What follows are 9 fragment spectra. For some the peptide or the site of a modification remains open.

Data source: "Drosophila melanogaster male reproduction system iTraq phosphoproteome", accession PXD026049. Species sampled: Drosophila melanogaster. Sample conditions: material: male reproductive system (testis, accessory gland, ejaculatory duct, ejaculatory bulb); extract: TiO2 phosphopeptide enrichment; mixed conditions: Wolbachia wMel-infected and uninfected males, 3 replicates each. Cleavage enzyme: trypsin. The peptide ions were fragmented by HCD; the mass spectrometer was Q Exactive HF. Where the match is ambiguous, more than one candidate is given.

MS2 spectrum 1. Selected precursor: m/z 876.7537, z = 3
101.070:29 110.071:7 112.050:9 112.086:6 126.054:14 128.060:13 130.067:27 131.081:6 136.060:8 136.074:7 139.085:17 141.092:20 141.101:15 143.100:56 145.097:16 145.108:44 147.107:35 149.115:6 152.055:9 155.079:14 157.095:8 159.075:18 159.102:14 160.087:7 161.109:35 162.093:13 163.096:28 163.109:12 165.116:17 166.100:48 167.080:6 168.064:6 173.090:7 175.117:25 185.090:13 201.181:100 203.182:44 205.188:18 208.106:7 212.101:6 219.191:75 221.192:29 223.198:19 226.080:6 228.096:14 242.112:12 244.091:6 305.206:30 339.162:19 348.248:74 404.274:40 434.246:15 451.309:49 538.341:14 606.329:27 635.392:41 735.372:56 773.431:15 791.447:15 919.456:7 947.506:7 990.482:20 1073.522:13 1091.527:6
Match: [iTRAQ8plex]-VSDEPSATASSSAASSSS[Phospho]PSK[iTRAQ8plex] [0.65]; or [iTRAQ8plex]-VSDEPSATASSSAASSS[Phospho]SPSK[iTRAQ8plex] [0.15]
Too few site-determining ions to place the modification firmly.
Annotation (first sequence): 451.31 = y1 | 538.34 = y2 | 635.39 = y3 | 404.27 = b1 | 606.33 = b3 | 735.37 = b4 | 919.46 = b6 | 990.48 = b7 | 1091.53 = b8 | 791.45 = y5-H3PO4 | 1073.52 = b8-H2O | 305.21 = tag ion

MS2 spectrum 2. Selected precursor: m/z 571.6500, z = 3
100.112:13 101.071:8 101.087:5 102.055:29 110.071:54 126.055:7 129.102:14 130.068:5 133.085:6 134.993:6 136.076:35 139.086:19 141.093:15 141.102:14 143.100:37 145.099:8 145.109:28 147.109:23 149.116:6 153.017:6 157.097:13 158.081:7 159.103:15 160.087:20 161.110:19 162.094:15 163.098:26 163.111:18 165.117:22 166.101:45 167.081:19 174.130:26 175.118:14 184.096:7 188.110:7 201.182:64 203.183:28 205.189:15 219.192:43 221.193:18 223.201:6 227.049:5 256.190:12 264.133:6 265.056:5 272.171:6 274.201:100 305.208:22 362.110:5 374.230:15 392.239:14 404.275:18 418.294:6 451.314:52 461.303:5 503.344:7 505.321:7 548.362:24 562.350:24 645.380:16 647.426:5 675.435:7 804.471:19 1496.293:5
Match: [iTRAQ8plex]-SLGLEPPS[Phospho]PK[iTRAQ8plex] [0.90]
Annotation: 451.31 = y1 | 548.36 = y2 | 392.24 = b1 | 505.32 = b2 | 562.35 = b3 | 675.44 = b4 | 804.47 = b5 | 102.06 = Imm-E | 305.21 = tag ion

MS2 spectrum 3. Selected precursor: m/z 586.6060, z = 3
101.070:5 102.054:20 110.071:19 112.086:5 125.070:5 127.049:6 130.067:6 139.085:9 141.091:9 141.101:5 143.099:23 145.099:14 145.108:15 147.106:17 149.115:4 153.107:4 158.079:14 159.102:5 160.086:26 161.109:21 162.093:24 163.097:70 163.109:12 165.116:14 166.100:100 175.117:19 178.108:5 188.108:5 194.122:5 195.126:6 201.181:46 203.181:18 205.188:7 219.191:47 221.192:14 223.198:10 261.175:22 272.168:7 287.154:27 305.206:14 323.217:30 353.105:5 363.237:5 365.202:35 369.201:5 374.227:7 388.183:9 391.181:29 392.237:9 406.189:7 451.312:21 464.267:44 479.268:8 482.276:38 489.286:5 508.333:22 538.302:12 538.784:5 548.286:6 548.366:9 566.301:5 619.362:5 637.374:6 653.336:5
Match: [iTRAQ8plex]-SSSSES[Phospho]GDEGK[iTRAQ8plex] [0.75]; or [iTRAQ8plex]-SSSS[Phospho]ESGDEGK[iTRAQ8plex] [0.15]
Too few site-determining ions to place the modification firmly.
Annotation (first sequence): 451.31 = y1 | 508.33 = y2 | 637.37 = y3 | 392.24 = b1 | 479.27 = b2 | 566.30 = b3 | 653.34 = b4 | 619.36 = y3-H2O | 548.29 = b3-H2O | 538.30 = a3 | 102.05 = Imm-E | 305.21 = tag ion

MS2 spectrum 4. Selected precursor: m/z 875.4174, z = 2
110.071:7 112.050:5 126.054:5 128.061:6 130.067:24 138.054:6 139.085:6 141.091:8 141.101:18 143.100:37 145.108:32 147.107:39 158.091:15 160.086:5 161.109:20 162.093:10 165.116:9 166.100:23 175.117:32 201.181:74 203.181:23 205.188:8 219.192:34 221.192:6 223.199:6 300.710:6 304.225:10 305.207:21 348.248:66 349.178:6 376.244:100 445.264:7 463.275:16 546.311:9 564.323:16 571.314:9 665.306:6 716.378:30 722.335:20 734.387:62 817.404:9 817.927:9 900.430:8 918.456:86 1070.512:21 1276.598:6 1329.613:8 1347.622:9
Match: [iTRAQ8plex]-ASTST[Phospho]PVGGASTSSR [0.60]; or [iTRAQ8plex]-ASTS[Phospho]TPVGGASTSSR [0.35]
Too few site-determining ions to place the modification firmly.
Annotation (first sequence): 175.12 = y1 | 349.18 = y3 | 665.31 = y7 | 722.34 = y8 | 918.46 = y10 | 376.24 = b1 | 463.28 = b2 | 564.32 = b3 | 158.09 = y1-NH3 | 900.43 = y10-H2O | 1276.60 = y14-H3PO4 | 445.26 = b2-H2O | 546.31 = b3-H2O | 734.39 = b5-H3PO4 | 348.25 = a1 | 305.21 = tag ion

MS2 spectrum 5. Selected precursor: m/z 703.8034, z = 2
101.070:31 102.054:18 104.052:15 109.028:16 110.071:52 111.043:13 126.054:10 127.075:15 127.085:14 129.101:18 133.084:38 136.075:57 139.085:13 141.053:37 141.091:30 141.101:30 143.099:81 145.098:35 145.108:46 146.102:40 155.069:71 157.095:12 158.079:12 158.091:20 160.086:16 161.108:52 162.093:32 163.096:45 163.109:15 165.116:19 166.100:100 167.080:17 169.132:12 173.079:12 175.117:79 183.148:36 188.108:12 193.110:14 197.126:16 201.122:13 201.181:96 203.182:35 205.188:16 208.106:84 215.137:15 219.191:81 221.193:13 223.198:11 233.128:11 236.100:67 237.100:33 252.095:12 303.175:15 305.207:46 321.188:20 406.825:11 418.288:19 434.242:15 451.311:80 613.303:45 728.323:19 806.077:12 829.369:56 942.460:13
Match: [Acetyl]-ASS[Phospho]PITDFYAGR [0.55]; or [Acetyl]-AS[Phospho]SPITDFYAGR [0.35]
Too few site-determining ions to place the modification firmly.
Annotation (first sequence): 175.12 = y1 | 303.18 = y3 | 613.30 = y5 | 728.32 = y6 | 829.37 = y7 | 942.46 = y8 | 158.09 = y1-NH3 | 136.08 = Imm-Y

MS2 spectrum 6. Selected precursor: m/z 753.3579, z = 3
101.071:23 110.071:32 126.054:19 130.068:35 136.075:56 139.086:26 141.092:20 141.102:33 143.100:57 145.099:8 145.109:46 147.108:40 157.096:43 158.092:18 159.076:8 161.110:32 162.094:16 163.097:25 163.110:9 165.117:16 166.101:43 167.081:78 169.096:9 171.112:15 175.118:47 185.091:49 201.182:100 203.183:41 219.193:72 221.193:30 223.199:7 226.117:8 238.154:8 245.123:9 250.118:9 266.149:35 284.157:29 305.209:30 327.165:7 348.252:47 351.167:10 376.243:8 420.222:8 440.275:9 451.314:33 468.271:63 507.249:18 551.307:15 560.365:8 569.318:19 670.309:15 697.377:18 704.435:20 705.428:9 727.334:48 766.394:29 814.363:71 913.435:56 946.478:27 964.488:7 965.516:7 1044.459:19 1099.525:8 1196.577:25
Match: [iTRAQ8plex]-YTQS[Phospho]PTPSVVSGYSSASR [0.98]
Annotation: 175.12 = y1 | 420.22 = y4 | 507.25 = y5 | 670.31 = y6 | 727.33 = y7 | 814.36 = y8 | 913.44 = y9 | 1099.53 = y11 | 1196.58 = y12 | 468.27 = b1 | 569.32 = b2 | 697.38 = b3 | 158.09 = y1-NH3 | 245.12 = y2-NH3 | 551.31 = b2-H2O | 766.39 = b4-H3PO4 | 964.49 = b6-H3PO4 | 1044.46 = b6-H2O | 440.28 = a1 | 266.15 = internal PSV-H2O | 284.16 = internal PSV | 101.07 = Imm-Q | 136.08 = Imm-Y | 305.21 = tag ion

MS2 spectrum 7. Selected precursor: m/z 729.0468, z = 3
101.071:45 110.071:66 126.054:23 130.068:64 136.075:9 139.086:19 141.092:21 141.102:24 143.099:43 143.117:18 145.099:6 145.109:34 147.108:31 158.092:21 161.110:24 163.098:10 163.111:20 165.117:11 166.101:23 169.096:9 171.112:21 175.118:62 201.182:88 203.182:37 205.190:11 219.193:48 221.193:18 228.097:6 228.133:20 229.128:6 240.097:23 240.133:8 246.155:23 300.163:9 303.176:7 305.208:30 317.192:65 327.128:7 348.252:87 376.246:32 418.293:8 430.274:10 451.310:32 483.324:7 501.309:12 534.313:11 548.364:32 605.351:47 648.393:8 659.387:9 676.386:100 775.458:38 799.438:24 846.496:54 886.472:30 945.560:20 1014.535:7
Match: [iTRAQ8plex]-ATGAAVAVQQSAS[Phospho]SAAIAAR [0.65]; or [iTRAQ8plex]-ATGAAVAVQQSASS[Phospho]AAIAAR [0.30]
Too few site-determining ions to place the modification firmly.
Annotation (first sequence): 175.12 = y1 | 246.16 = y2 | 317.19 = y3 | 430.27 = y4 | 501.31 = y5 | 659.39 = y7 | 376.25 = b1 | 534.31 = b3 | 605.35 = b4 | 676.39 = b5 | 775.46 = b6 | 846.50 = b7 | 945.56 = b8 | 158.09 = y1-NH3 | 229.13 = y2-NH3 | 300.16 = y3-NH3 | 799.44 = y9-H3PO4 | 886.47 = y10-H3PO4 | 1014.54 = y11-H3PO4 | 348.25 = a1 | 648.39 = a5 | 143.12 = internal AV-CO | 171.11 = internal AV | 228.13 = internal VQ | 101.07 = Imm-Q | 305.21 = tag ion

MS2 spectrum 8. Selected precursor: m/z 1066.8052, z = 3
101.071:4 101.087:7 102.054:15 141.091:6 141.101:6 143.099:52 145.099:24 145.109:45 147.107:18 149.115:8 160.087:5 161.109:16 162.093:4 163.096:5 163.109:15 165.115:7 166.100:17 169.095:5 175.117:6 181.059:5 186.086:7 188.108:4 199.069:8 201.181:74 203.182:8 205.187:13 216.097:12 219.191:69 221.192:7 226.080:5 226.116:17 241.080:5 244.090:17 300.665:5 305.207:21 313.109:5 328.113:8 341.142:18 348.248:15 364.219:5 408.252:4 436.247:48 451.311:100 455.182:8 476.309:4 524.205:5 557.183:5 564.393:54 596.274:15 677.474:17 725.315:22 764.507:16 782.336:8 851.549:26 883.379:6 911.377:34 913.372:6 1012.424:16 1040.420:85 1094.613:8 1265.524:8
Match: [iTRAQ8plex]-MC[Carbamidomethyl]EGEEPQDNS[Phospho]EENANESSLLK[iTRAQ8plex] [0.98]
Annotation: 451.31 = y1 | 564.39 = y2 | 677.47 = y3 | 764.51 = y4 | 1094.61 = y7 | 436.25 = b1 | 596.27 = b2 | 725.32 = b3 | 782.34 = b4 | 911.38 = b5 | 1040.42 = b6 | 1265.52 = b8 | 408.25 = a1 | 883.38 = a5 | 1012.42 = a6 | 186.09 = internal NA | 216.10 = internal QD-CO | 226.12 = internal PQ | 244.09 = internal QD | 341.14 = internal PQD | 455.18 = internal PQDN | 101.07 = Imm-Q | 102.05 = Imm-E | 305.21 = tag ion

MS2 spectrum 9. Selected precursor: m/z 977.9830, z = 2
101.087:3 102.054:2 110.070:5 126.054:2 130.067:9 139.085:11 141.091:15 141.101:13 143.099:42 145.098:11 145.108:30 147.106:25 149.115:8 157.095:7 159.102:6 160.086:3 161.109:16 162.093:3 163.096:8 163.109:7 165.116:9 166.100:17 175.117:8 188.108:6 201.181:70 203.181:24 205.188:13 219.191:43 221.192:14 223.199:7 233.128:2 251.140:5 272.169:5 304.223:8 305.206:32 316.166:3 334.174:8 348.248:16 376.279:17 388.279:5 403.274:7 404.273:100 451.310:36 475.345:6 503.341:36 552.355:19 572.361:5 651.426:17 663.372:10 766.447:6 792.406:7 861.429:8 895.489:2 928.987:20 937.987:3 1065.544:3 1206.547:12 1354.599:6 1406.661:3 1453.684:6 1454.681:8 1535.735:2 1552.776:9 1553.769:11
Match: [iTRAQ8plex]-VVC[Carbamidomethyl]ES[Phospho]TEDVTK[iTRAQ8plex] [0.90]; or [iTRAQ8plex]-VVC[Carbamidomethyl]EST[Phospho]EDVTK[iTRAQ8plex] [0.10]
Too few site-determining ions to place the modification firmly.
Annotation (first sequence): 451.31 = y1 | 552.36 = y2 | 651.43 = y3 | 766.45 = y4 | 895.49 = y5 | 404.27 = b1 | 503.34 = b2 | 663.37 = b3 | 792.41 = b4 | 1453.68 = y10-H3PO4 | 861.43 = b5-H3PO4 | 1206.55 = b8-H3PO4 | 1406.66 = b10-H3PO4 | 376.28 = a1 | 475.35 = a2 | 928.99 = p-H3PO4^2 | 102.05 = Imm-E | 305.21 = tag ion | 1454.68 = y10-H3PO4 isotope